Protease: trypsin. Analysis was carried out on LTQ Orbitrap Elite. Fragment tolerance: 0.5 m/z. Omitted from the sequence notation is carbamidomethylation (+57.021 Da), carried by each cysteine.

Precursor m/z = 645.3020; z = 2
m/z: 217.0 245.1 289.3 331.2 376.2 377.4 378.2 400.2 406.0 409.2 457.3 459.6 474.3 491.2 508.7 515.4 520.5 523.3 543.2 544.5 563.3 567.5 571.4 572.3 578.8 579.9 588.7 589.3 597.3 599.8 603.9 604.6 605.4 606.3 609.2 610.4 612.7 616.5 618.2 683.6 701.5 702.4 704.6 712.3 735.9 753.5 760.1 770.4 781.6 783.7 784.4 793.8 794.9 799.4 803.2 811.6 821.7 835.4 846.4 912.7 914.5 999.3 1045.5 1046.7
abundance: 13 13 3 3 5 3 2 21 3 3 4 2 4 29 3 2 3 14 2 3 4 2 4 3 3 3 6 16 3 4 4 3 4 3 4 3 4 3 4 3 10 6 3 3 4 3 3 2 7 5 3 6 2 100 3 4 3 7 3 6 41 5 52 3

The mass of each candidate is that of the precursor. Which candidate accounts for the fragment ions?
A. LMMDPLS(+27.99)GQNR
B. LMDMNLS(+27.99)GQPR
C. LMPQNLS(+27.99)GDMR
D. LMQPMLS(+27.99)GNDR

Option A. The matched b and y ions number 14 for A, 10 for B, 5 for C and 5 for D.

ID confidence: 85%
Peak labels:
y7: 799.4
y9: 1045.5
y8: 914.5
b4: 491.2
y3-NH3 or y7++: 400.2
y5: 589.3
y9++: 523.3
a2: 217.0
b2: 245.1
b6: 701.5
b3: 376.2
y4: 474.3
y4-NH3: 457.3
y2: 289.3